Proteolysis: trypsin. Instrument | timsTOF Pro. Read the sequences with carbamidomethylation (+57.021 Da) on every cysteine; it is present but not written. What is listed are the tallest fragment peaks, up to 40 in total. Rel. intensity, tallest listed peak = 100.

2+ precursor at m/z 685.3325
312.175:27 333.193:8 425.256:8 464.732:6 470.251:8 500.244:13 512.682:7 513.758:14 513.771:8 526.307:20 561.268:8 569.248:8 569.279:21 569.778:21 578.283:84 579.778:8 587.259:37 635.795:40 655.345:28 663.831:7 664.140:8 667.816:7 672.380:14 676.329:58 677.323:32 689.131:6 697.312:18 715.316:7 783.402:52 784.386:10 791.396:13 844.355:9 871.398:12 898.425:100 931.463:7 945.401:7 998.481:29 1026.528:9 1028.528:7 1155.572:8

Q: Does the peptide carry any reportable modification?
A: No modifications to list.

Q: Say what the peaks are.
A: {"y2 +HR": 312.18, "y3 +L": 425.26, "y4 +T": 526.31, "y5 +E": 655.35, "y6 +Q": 783.40, "y7 +D": 898.43, "y8 +K": 1026.53, "y8^2": 513.77, "y9 +E": 1155.57, "y9^2": 578.28, "y10^2 +D": 635.80, "b5": 587.26, "b6 +Q": 715.32, "b7 +E": 844.36, "b8 +T": 945.40, "y9-H2O^2": 569.28, "y9-NH3^2": 569.78, "b5-H2O": 569.25, "b6-H2O": 697.31, "precursor-H2O^2": 676.33}

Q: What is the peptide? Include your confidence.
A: VDEKDQETLHR
Conf.: 99%